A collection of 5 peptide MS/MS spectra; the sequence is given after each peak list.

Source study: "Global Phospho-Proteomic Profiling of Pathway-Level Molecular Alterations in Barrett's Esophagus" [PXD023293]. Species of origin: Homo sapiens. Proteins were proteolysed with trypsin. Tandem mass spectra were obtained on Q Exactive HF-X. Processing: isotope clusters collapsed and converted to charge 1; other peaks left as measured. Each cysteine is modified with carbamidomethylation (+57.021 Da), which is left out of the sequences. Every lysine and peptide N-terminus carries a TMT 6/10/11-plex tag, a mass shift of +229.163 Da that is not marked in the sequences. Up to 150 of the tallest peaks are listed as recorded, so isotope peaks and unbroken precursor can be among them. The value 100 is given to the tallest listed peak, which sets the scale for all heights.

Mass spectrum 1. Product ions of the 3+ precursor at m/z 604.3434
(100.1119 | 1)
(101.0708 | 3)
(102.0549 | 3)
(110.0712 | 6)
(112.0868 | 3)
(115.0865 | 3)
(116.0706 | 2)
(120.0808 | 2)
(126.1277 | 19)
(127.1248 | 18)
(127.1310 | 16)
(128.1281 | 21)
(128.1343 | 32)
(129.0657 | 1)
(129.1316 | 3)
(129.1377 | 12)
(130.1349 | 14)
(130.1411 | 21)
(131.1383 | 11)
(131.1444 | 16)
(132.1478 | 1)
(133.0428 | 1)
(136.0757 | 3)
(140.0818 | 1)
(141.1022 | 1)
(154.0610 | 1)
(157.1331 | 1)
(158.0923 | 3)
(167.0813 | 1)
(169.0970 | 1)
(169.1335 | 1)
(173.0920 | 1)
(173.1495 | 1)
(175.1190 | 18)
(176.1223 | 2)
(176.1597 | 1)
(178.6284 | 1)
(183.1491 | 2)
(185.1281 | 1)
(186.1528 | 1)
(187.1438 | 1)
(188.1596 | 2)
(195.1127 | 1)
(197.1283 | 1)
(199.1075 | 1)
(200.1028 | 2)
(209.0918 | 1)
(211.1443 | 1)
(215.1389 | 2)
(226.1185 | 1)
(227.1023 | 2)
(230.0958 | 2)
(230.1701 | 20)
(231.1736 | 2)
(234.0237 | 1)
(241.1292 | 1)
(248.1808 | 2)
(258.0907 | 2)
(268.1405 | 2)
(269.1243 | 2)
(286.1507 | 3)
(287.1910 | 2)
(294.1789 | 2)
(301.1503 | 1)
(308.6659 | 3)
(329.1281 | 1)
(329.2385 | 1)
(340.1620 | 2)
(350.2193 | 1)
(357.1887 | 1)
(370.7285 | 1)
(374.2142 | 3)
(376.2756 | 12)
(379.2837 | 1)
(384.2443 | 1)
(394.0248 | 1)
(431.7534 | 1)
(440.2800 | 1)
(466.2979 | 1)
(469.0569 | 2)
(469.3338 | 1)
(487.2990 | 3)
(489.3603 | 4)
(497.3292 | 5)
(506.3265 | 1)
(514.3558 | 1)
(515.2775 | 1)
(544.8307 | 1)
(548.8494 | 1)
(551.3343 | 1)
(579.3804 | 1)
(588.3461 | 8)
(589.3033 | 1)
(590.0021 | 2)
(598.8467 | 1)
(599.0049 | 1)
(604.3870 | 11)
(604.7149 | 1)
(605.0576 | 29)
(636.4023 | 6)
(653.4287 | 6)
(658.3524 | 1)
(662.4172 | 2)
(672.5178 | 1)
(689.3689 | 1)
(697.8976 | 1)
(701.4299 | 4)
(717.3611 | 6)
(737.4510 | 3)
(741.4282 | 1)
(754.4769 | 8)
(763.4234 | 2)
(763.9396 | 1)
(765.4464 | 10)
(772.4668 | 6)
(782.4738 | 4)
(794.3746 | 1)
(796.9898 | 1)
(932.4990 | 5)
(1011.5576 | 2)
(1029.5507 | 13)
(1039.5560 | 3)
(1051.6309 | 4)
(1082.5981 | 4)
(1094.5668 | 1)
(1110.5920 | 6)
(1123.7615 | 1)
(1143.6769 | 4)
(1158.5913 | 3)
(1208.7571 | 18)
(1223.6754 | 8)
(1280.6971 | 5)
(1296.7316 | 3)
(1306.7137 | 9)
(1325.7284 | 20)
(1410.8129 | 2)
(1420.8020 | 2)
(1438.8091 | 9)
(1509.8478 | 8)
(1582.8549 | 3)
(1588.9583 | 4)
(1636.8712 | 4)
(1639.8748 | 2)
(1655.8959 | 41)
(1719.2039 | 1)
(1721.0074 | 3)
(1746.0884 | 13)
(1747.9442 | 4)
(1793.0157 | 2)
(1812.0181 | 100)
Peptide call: GPLREPCALTLAQR
ID confidence: 0.99
Fragment ions: y1 = 175.1190 | y3 = 374.2142 | y4 = 487.2990 | y5 = 588.3461 | y6 = 701.4299 | y7 = 772.4668 | y8 = 932.4990 | y9 = 1029.5507 | y9++ = 515.2775 | y10 = 1158.5913 | b1 = 287.1910 | b2 = 384.2443 | b3 = 497.3292 | b4 = 653.4287 | b5 = 782.4738 | b7 = 1039.5560 | b8 = 1110.5920 | b9 = 1223.6754 | y1-NH3 = 158.0923 | y2-NH3 = 286.1507 | y3-NH3 = 357.1887 | b4-NH3 = 636.4023 | b5-NH3 = 765.4464 | b6-NH3++ = 431.7534 | b10-H2O = 1306.7137 | a3 = 469.3338 | a5 = 754.4769 | a7 = 1011.5576 | a8 = 1082.5981 | internal-PCA = 329.1281 | Imm-Q = 101.0708 | Imm-E = 102.0549 | Imm-R-NH3 = 112.0868 | Imm-C(cam) = 133.0428 | whole tag = 230.1701 | tag reporter = 126.1277 | tag reporter = 127.1248 | tag reporter = 127.1310 | tag reporter = 128.1281 | tag reporter = 128.1343 | tag reporter = 129.1316 | tag reporter = 129.1377 | tag reporter = 130.1349 | tag reporter = 130.1411 | tag reporter = 131.1383 | tag reporter = 131.1444 | tag reporter M+1 = 132.1478 | y1 M+1 = 176.1223 | whole tag M+1 = 231.1736

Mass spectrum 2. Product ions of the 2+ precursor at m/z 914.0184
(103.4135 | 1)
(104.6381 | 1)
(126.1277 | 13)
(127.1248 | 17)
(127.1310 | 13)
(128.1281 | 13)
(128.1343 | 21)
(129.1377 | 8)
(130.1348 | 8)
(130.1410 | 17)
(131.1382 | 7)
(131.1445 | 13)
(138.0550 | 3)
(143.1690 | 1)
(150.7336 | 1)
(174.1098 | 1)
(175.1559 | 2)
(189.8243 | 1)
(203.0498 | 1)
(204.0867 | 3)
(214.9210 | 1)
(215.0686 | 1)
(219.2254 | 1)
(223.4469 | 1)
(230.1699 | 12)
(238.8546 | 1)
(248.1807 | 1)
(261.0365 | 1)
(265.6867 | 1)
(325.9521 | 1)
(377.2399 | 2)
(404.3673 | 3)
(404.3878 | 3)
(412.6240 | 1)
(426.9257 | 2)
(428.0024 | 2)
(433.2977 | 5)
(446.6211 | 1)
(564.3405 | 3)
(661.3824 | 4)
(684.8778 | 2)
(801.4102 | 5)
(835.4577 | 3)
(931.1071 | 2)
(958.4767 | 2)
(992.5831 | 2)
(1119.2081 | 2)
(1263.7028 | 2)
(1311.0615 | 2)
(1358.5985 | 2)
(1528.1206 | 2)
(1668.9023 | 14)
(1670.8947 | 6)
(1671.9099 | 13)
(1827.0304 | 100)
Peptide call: FEKEAAEMGK
ID confidence: 0.90
Fragment ions: y2 = 433.2977 | y3 = 564.3405 | y6 = 835.4577 | y8++ = 661.3824 | b1 = 377.2399 | b4 = 992.5831 | b7 = 1263.7028 | p = 1827.0304 | whole tag = 230.1699 | tag reporter = 126.1277 | tag reporter = 127.1248 | tag reporter = 127.1310 | tag reporter = 128.1281 | tag reporter = 128.1343 | tag reporter = 129.1377 | tag reporter = 130.1348 | tag reporter = 130.1410 | tag reporter = 131.1382 | tag reporter = 131.1445

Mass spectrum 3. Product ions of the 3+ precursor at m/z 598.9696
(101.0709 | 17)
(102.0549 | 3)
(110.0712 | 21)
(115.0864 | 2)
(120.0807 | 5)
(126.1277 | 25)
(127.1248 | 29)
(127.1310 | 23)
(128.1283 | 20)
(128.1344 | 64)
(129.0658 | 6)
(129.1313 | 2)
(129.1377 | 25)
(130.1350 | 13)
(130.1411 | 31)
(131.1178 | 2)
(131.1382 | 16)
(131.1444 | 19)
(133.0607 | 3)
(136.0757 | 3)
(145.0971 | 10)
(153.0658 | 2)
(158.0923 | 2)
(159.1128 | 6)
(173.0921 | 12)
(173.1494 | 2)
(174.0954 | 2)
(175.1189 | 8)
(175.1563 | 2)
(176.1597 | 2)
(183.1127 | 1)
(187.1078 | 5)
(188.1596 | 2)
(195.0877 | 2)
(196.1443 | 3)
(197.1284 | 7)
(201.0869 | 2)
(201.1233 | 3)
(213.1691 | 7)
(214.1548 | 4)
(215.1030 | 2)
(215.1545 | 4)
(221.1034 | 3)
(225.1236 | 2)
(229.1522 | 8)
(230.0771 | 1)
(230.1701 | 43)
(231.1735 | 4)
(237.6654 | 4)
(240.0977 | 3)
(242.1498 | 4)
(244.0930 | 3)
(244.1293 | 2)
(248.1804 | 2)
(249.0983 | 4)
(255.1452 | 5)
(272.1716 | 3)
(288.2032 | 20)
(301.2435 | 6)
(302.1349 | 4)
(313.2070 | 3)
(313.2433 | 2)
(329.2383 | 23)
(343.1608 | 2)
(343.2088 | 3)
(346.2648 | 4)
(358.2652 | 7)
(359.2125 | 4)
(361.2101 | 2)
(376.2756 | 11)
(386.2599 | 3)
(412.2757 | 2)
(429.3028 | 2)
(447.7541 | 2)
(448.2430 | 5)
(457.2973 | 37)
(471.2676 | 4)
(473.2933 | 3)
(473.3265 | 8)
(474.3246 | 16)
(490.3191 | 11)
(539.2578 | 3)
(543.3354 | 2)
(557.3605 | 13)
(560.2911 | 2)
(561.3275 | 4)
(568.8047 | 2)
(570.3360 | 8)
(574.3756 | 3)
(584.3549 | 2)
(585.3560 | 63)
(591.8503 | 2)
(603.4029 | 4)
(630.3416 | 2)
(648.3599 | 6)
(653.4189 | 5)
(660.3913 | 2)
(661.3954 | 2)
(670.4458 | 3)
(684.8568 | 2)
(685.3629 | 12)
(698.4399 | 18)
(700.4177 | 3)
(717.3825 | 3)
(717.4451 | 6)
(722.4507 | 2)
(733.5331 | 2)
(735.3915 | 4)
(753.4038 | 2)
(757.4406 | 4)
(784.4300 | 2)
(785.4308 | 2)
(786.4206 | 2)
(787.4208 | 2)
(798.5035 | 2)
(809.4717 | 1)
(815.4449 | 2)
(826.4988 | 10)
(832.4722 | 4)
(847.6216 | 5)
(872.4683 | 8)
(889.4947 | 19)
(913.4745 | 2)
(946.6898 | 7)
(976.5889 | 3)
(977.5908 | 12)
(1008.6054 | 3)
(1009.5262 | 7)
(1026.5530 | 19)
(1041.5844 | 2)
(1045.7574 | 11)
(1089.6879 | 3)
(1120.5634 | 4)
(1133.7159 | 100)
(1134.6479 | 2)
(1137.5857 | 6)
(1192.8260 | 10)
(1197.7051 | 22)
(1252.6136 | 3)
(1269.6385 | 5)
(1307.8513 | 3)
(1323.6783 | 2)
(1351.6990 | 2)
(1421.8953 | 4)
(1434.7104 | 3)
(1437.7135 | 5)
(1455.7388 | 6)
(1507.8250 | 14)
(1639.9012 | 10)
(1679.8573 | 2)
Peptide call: MSLSSM(ox)EVDVQAPR
ID confidence: 0.90
Fragment ions: y1 = 175.1189 | y2 = 272.1716 | y3 = 343.2088 | y4 = 471.2676 | y5 = 570.3360 | y6 = 685.3629 | y7 = 784.4300 | y8 = 913.4745 | b1 = 361.2101 | b2 = 448.2430 | b3 = 561.3275 | b4 = 648.3599 | b5 = 735.3915 | y1-NH3 = 158.0923 | y2-NH3 = 255.1452 | b5-H2O = 717.3825 | Imm-Q = 101.0709 | Imm-E = 102.0549 | whole tag = 230.1701 | tag reporter = 126.1277 | tag reporter = 127.1248 | tag reporter = 127.1310 | tag reporter = 128.1283 | tag reporter = 128.1344 | tag reporter = 129.1313 | tag reporter = 129.1377 | tag reporter = 130.1350 | tag reporter = 130.1411 | tag reporter = 131.1382 | tag reporter = 131.1444 | whole tag M+1 = 231.1735

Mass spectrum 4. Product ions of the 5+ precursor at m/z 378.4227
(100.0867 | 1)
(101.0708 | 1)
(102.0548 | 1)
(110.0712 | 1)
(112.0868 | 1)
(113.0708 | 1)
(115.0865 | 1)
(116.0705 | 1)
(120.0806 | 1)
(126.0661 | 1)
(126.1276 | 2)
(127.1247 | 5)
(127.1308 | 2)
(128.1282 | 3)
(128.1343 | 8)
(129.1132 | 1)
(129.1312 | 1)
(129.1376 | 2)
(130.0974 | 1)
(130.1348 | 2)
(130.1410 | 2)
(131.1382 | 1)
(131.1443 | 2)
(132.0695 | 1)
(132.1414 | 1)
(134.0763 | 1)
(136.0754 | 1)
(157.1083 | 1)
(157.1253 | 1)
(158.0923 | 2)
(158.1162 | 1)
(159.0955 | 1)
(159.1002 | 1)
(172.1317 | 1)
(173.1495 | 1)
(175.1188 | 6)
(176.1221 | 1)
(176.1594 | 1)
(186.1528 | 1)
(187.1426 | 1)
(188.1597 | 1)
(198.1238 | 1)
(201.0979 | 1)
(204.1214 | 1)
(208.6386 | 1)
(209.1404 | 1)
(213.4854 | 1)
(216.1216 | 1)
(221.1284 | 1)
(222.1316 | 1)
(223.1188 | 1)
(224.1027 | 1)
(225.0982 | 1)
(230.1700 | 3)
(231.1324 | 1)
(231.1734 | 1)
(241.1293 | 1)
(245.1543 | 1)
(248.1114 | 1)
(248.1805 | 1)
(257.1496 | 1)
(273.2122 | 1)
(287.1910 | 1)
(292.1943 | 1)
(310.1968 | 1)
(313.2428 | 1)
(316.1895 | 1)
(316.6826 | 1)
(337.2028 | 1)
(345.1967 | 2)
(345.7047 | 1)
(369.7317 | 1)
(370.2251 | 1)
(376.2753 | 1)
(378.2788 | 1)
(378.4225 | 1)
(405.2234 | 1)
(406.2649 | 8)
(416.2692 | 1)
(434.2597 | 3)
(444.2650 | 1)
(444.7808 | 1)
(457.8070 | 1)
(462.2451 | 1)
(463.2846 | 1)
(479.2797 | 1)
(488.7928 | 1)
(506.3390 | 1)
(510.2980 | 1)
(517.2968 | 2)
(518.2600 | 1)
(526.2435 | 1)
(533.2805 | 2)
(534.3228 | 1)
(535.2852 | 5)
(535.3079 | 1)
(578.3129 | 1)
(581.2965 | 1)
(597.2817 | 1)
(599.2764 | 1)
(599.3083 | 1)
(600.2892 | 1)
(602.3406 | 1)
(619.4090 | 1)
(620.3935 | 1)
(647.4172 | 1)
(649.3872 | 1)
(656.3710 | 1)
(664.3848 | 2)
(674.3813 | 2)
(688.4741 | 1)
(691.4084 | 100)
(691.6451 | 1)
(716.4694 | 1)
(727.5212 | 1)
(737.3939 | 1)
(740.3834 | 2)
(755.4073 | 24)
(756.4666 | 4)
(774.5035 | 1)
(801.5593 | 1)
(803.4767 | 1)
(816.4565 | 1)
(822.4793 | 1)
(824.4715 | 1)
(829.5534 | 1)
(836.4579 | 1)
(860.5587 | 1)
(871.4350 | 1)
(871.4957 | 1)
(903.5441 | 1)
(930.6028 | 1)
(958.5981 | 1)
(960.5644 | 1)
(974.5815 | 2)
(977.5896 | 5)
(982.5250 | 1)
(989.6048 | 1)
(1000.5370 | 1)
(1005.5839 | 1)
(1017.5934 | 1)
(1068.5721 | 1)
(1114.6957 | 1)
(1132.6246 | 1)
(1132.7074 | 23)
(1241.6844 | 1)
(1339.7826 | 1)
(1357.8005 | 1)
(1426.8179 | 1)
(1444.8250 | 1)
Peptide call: DVSKEDHSKR
ID confidence: 0.90
Fragment ions: y1 = 175.1188 | y3 = 619.4090 | y4 = 756.4666 | y5 = 871.4957 | y6 = 1000.5370 | y7 = 1357.8005 | y8 = 1444.8250 | b1 = 345.1967 | b2 = 444.2650 | b4++ = 444.7808 | b5 = 1017.5934 | b6 = 1132.6246 | y1-H2O = 157.1083 | y1-NH3 = 158.0923 | y4-H2O++ = 369.7317 | y4-NH3++ = 370.2251 | y6-H2O = 982.5250 | y7-H2O = 1339.7826 | y8-H2O = 1426.8179 | a2 = 416.2692 | a5 = 989.6048 | p^5 = 378.4225 | Imm-E = 102.0548 | Imm-H = 110.0712 | Imm-R-NH3 = 112.0868 | Imm-R = 129.1132 | whole tag = 230.1700 | tag reporter = 126.1276 | tag reporter = 127.1247 | tag reporter = 127.1308 | tag reporter = 128.1282 | tag reporter = 128.1343 | tag reporter = 129.1312 | tag reporter = 129.1376 | tag reporter = 130.1348 | tag reporter = 130.1410 | tag reporter = 131.1382 | tag reporter = 131.1443 | tag reporter M+1 = 132.1414 | y1-NH3 M+1 = 159.0955 | y1 M+1 = 176.1221 | whole tag M+1 = 231.1734

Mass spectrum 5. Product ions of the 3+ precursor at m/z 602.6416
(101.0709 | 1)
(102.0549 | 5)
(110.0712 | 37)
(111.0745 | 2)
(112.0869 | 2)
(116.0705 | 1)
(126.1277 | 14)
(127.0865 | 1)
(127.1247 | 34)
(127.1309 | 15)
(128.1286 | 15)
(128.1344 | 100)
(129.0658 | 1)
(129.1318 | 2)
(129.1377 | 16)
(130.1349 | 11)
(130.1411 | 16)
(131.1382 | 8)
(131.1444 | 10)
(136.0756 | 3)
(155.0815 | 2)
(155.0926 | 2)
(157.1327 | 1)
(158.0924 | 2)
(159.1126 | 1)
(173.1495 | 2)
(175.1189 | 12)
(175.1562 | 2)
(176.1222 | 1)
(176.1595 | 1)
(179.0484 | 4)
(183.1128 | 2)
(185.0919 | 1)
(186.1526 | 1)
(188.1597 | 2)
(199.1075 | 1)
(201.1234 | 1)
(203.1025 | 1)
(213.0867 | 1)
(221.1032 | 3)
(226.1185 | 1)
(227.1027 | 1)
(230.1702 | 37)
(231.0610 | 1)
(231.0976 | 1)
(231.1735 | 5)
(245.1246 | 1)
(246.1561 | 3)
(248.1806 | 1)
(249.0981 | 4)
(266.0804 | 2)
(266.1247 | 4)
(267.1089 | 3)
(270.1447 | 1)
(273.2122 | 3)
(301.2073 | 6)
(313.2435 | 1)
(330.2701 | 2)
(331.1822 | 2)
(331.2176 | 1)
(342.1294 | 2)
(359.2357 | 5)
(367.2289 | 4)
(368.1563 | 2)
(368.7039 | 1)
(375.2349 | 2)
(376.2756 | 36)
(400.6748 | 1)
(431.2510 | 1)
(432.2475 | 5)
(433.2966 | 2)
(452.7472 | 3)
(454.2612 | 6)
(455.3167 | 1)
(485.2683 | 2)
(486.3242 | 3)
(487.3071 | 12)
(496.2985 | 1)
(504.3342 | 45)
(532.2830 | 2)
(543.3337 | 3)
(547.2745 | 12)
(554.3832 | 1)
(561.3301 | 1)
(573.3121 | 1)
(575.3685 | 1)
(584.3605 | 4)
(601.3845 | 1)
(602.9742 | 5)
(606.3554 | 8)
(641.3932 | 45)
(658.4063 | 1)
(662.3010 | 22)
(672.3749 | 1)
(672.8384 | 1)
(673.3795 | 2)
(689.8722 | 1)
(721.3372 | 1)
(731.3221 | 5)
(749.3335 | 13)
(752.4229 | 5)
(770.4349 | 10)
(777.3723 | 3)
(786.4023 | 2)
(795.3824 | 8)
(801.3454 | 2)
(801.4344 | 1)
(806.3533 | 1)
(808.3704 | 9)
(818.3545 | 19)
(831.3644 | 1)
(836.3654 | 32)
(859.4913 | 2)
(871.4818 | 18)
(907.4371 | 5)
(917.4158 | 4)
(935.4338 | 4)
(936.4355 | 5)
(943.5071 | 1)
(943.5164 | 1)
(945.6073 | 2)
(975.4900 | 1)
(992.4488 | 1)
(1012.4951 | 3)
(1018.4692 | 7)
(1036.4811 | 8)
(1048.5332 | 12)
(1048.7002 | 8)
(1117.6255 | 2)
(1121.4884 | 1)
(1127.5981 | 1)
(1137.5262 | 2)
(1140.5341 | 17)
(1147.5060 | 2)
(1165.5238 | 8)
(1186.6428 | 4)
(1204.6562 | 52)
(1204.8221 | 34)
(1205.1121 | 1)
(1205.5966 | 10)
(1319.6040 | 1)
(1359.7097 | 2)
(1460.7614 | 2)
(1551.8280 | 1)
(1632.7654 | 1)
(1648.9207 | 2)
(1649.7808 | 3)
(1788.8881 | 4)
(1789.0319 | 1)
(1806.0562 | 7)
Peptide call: AMDDSSVTEHQK
ID confidence: 0.99
Fragment ions: y1 = 376.2756 | y2 = 504.3342 | y3 = 641.3932 | y4 = 770.4349 | y5 = 871.4818 | b1 = 301.2073 | b2 = 432.2475 | b3 = 547.2745 | b4 = 662.3010 | b5 = 749.3335 | b6 = 836.3654 | b7 = 935.4338 | b8 = 1036.4811 | b9 = 1165.5238 | y2-H2O = 486.3242 | y2-NH3 = 487.3071 | y4-H2O = 752.4229 | y8-NH3 = 1127.5981 | b5-H2O = 731.3221 | b6-H2O = 818.3545 | b7-H2O = 917.4158 | b8-H2O = 1018.4692 | b9-H2O = 1147.5060 | a1 = 273.2122 | a5 = 721.3372 | a6 = 808.3704 | a7 = 907.4371 | a9 = 1137.5262 | internal-VT-H2O = 183.1128 | internal-VT = 201.1234 | internal-TE-CO = 203.1025 | internal-TE-H2O = 213.0867 | internal-DD = 231.0610 | internal-TE = 231.0976 | internal-EH-H2O = 249.0981 | internal-HQ = 266.1247 | internal-EH = 267.1089 | internal-TEH = 368.1563 | Imm-Q = 101.0709 | Imm-E = 102.0549 | Imm-H = 110.0712 | whole tag = 230.1702 | tag reporter = 126.1277 | tag reporter = 127.1247 | tag reporter = 127.1309 | tag reporter = 128.1286 | tag reporter = 128.1344 | tag reporter = 129.1318 | tag reporter = 129.1377 | tag reporter = 130.1349 | tag reporter = 130.1411 | tag reporter = 131.1382 | tag reporter = 131.1444 | Imm-H M+1 = 111.0745 | whole tag M+1 = 231.1735